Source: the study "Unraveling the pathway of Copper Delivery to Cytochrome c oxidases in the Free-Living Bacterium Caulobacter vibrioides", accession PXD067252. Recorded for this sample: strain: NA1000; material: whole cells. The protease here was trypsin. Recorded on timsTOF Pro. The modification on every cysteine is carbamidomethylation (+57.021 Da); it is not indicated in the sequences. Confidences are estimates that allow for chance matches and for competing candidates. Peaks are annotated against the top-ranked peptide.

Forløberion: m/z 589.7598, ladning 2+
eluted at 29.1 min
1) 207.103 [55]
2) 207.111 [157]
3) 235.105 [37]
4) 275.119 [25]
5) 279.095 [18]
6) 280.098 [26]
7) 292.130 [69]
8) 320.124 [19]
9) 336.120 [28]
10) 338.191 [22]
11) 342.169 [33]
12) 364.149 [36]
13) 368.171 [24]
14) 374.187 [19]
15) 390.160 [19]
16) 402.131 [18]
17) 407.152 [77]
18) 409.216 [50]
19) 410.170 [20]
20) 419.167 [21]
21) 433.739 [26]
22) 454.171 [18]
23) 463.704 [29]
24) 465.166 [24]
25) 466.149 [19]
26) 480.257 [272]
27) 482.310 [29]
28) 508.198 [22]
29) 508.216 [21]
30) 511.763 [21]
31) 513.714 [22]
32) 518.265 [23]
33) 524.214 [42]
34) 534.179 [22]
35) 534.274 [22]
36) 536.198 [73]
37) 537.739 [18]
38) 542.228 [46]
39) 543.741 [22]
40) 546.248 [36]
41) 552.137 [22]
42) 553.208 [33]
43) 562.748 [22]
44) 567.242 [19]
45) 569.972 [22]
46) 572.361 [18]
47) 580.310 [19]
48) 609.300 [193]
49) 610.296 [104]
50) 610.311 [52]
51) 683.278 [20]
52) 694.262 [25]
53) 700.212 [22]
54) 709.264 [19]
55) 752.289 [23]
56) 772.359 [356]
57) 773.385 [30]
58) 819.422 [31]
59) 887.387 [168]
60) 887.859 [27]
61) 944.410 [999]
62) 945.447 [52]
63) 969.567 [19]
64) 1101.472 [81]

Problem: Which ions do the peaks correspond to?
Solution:
y3 +YAR 409.216
y4 +A 480.257
y5 +E 609.300
y6 +Y 772.359
y7 +D 887.387
y8 +G 944.410
y9(2+) +F 546.248
b2 +SF 235.105
b3 +G 292.130
b4 +D 407.152
y8-18(2+) 463.704
y9-17(2+) 537.739
b7-18 752.289
a2 207.111
internal DY 279.095
internal FGD 320.124
internal GDY 336.120
internal YEA 364.149

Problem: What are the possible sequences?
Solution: SFGDYEAYAR
Posterior probability: 0.99